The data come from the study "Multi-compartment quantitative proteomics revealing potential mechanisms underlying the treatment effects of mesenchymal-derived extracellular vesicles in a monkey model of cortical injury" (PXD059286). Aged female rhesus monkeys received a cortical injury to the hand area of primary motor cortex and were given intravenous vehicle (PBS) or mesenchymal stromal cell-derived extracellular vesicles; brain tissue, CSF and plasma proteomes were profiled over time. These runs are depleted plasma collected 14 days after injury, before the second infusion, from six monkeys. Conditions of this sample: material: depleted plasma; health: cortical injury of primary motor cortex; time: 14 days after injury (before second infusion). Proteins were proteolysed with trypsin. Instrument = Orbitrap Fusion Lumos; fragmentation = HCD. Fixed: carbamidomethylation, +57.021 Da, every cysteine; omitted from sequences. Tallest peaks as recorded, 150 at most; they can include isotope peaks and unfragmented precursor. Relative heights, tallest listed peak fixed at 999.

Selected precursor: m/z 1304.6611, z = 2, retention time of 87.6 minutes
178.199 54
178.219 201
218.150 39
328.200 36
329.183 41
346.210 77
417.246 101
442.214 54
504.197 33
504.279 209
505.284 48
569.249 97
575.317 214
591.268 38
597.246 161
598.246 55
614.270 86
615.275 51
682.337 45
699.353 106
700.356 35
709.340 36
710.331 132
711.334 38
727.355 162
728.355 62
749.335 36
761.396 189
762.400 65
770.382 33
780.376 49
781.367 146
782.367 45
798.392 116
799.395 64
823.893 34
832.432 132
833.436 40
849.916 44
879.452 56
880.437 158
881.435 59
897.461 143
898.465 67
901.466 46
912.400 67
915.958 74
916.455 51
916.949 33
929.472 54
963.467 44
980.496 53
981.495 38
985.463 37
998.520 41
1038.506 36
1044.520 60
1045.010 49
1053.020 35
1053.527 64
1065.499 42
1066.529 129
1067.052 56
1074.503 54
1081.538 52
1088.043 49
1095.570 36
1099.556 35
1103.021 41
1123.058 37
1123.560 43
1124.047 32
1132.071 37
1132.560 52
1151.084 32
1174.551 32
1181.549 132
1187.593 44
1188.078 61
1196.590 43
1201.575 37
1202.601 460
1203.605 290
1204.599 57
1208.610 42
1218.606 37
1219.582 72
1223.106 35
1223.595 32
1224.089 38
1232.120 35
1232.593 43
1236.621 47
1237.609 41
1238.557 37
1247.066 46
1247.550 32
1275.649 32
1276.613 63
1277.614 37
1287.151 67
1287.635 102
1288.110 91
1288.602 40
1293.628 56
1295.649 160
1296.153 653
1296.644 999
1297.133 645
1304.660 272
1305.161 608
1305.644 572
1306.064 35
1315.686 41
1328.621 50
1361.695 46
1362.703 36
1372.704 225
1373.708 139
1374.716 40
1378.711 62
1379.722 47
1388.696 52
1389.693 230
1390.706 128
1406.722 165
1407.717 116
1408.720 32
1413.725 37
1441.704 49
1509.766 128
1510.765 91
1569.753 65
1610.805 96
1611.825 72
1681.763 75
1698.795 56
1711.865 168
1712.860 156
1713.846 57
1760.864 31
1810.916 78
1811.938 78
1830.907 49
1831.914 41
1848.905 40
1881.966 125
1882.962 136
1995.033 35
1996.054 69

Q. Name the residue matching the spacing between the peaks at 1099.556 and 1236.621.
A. The gap comes to 137.065. The residue that fits is histidine (H), residue mass 137.059.

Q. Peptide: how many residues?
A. It has 24 residues.

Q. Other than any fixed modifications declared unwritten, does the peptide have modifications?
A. Modifications to report: none.

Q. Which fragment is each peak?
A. y2 +AK (218.150) | y3 +Q (346.210) | y4 +A (417.246) | y5 +S (504.279) | y6 +A (575.317) | y7 +W (761.396) | y8 +A (832.432) | y11 +PCL (1202.601) | y12 +L (1315.686) | y13 +G (1372.704) | y14 +H (1509.766) | y15 +T (1610.805) | y16 +T (1711.865) | y18 +AV (1881.966) | b5 (614.270) | b6 +L (727.355) | b7 +A (798.392) | b8 +V (897.461) | b10 +TT (1099.556) | b11 +H (1236.621) | b12 +G (1293.628) | b13 +L (1406.722) | b19 2+ (1053.020) | y3-H2O (328.200) | y3-NH3 (329.183) | b5-NH3 (597.246) | b6-H2O (709.340) | b6-NH3 (710.331) | b7-H2O (780.376) | b7-NH3 (781.367) | b8-H2O (879.452) | b8-NH3 (880.437) | b9-H2O (980.496) | b10-H2O (1081.538) | b11-H2O (1218.606) | b11-NH3 (1219.582) | b12-NH3 (1276.613) | b13-NH3 (1389.693) | b15-NH3 2+ (823.893) | b17-NH3 (1830.907) | b17-NH3 2+ (915.958) | b19-NH3 2+ (1044.520) | b21-H2O 2+ (1123.058) | b23-NH3 2+ (1223.106) | precursor-H2O 2+ (1295.649) | precursor-NH3 2+ (1296.153) | precursor 2+ (1304.660) | int(PCLA) (442.214) | y5 M+1 (505.284) | b5-NH3 M+1 (598.246) | b5 M+1 (615.275) | b6-NH3 M+1 (711.334) | b6 M+1 (728.355) | y7 M+1 (762.400) | b7-NH3 M+1 (782.367) | b7 M+1 (799.395) | y8 M+1 (833.436) | b8-NH3 M+1 (881.435) | b8 M+1 (898.465) | b17-NH3 2+ M+1 (916.455) | b17-NH3 2+ M+2 (916.949) | b9-H2O M+1 (981.495) | b19 2+ M+1 (1053.527) | b21-H2O 2+ M+1 (1123.560) | y11 M+1 (1203.605) | y11 M+2 (1204.599) | b12-NH3 M+1 (1277.614) | precursor-NH3 2+ M+1 (1296.644) | precursor 2+ M+1 (1305.161) | y13 M+1 (1373.708) | y13 M+2 (1374.716) | b13-NH3 M+1 (1390.706) | b13 M+1 (1407.717) | b13 M+2 (1408.720) | y14 M+1 (1510.765) | y16 M+1 (1712.860) | b17-NH3 M+1 (1831.914) | y18 M+1 (1882.962)

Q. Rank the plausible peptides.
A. QYQGHLAVTTHGLPCLAWASAQAK 99%
Likely also present: QRAACTQLHDFLQEYGTQGCQV, 2+, precursor 1305.60. Ions: b9 (1066.529) | b10 (1181.549) | b11 (1328.621) | b12 (1441.704) | b13 (1569.753) | b14 (1698.795)